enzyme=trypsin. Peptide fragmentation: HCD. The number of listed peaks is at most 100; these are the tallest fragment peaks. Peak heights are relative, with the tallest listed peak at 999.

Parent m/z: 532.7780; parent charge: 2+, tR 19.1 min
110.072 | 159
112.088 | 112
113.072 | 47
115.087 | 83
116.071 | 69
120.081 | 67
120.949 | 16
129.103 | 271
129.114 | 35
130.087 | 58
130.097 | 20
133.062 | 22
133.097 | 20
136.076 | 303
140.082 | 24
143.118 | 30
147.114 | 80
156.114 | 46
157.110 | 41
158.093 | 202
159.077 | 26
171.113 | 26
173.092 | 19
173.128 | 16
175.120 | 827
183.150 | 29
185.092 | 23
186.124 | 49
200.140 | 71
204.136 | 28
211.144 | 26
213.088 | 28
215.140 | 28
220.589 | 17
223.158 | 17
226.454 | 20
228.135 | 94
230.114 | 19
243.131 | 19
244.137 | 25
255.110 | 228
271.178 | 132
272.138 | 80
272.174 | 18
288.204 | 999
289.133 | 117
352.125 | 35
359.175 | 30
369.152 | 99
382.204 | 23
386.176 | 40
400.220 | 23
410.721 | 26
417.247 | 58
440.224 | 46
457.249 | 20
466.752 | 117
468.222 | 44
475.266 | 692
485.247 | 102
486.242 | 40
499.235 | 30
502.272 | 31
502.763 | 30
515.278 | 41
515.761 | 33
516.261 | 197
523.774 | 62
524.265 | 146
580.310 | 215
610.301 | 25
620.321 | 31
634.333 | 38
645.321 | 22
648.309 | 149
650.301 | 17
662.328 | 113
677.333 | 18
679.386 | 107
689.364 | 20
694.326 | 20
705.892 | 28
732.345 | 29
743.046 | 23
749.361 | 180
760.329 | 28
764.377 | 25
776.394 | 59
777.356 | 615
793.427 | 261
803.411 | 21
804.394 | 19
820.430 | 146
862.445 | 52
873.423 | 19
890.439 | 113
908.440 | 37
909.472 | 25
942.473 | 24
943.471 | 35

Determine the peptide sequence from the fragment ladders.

The 2+ precursor at m/z 532.7780 corresponds to a neutral mass of 1063.541 Da.

From the C-terminus, the y series, with water plus one proton (19.018) as its origin:
y1 175.120: +156.102 = R
y2 288.204: +113.084 = L/I
y3 417.247: +129.043 = E
y4 580.310: +163.063 = Y
y5 679.386: +99.076 = V
y6 793.427: +114.041 = N
Remaining mass between the last y ion and MH+: 271.12 = a gap (could be D + R, in either order)

b ions in order from the N-terminus, measured from a proton (1.007):
b2 272.138: +271.131 = a gap (could be D + R, in either order)
b3 386.176: +114.038 = N
b4 485.247: +99.071 = V
b5 648.309: +163.062 = Y
b6 777.356: +129.047 = E
b7 890.439: +113.083 = L/I
From: last b ion; to: whole peptide (MH+ - H2O); difference: 156.10 = R

These singly charged ions give only part of the sequence: [271.131]NVYELR. Any L could be I.

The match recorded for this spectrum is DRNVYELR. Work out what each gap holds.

Gap 271.131 -> DR (271.128)
The peptide's calculated mass is 1063.541 Da.

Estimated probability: 0.99
Peak identities: 112.09 is R-NH3 immonium, 129.11 is R immonium, 136.08 is Y immonium, 157.11 is y1-H2O, 158.09 is y1-NH3, 175.12 is y1, 243.13 is b4(2+), 255.11 is b2-NH3, 271.18 is y2-NH3, 272.14 is b2, 288.20 is y2, 369.15 is b3-NH3, 386.18 is b3, 400.22 is y3-NH3, 417.25 is y3, 466.75 is y7-NH3(2+), 468.22 is b4-NH3, 475.27 is y7(2+), 485.25 is b4, 523.77 is precursor-H2O(2+), 524.27 is precursor-NH3(2+), 580.31 is y4, 620.32 is a5, 648.31 is b5, 679.39 is y5, 749.36 is a6, 760.33 is b6-NH3, 776.39 is y6-NH3, 777.36 is b6, 793.43 is y6, 862.45 is a7, 873.42 is b7-NH3, 890.44 is b7